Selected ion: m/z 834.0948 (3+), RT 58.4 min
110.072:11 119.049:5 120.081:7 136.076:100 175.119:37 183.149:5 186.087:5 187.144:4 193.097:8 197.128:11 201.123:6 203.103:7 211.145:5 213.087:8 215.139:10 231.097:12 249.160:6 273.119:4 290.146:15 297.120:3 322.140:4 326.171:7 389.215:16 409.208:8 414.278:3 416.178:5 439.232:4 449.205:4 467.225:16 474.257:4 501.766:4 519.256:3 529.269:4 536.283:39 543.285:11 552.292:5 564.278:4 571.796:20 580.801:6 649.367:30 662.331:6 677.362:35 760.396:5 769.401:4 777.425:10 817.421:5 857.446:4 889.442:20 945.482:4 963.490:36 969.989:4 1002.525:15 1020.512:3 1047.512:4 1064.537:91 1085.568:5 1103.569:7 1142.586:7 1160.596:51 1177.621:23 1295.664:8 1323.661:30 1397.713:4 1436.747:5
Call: DITHPIPDLTGYITEGQIFVDR
ID confidence: 0.99
Theoretical neutral mass: 2499.2646 Da
Mass error: -0.8 ppm
Matched intensity: 93%
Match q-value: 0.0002
Protein: V-type proton ATPase subunit B (VMA2, P16140)
Location: 341-362
Observed mass: 2499.263 Da
Cleavage: one end was not made by the enzyme
Annotated peaks: 136.076: imm. Y; 1064.537: y9; 1160.596: b11; 536.283: y4; 175.119: y1; 963.490: y8; 677.362: b6; 1323.661: b12; 649.367: y5; 1177.621: y10; 571.796: b11-H2O++; 889.442: b8; 389.215: y3; 467.225: b4; 1002.525: b9; 290.146: y2; 231.097: int TE; 543.285: b10-H2O++; 197.128: int IT-H2O; 110.072: imm. H; 777.425: y6; 215.139: int IT; 1295.664: a12; 213.087: int PD; 1142.586: b11-H2O; 1103.569: b10; 203.103: int TE-CO; 326.171: int IPD; 120.081: imm. F; 580.801: b11++; 201.123: a2; 662.331: b12++; 183.149: int PI-CO; 552.292: b10++; 817.421: y7-NH3; 760.396: y6-NH3; 211.145: int PI; 416.178: int TEGQ; 1085.568: b10-H2O; 1436.747: b13; 186.087: int GQ; 564.278: b5; 945.482: y8-H2O; 1397.713: y12; 1047.512: y9-NH3; 501.766: b9++; 273.119: y2-NH3; 322.140: int TGY; 439.232: a4; 769.401: b14++; 187.144: int IT-CO; 519.256: y4-NH3

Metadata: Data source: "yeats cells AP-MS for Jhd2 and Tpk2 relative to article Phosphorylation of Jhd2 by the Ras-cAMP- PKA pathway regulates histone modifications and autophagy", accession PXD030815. Sample organism: Saccharomyces cerevisiae. Conditions of this sample: material: affinity-purified protein complexes from cell lysate; medium: YPD rich medium; time: grown to OD600 1.0; extract: anti-FLAG or IgG bead affinity purification, on-bead trypsin digest. Digested with trypsin. Mass spectrometer: Q Exactive HF. Fragmentation method: HCD.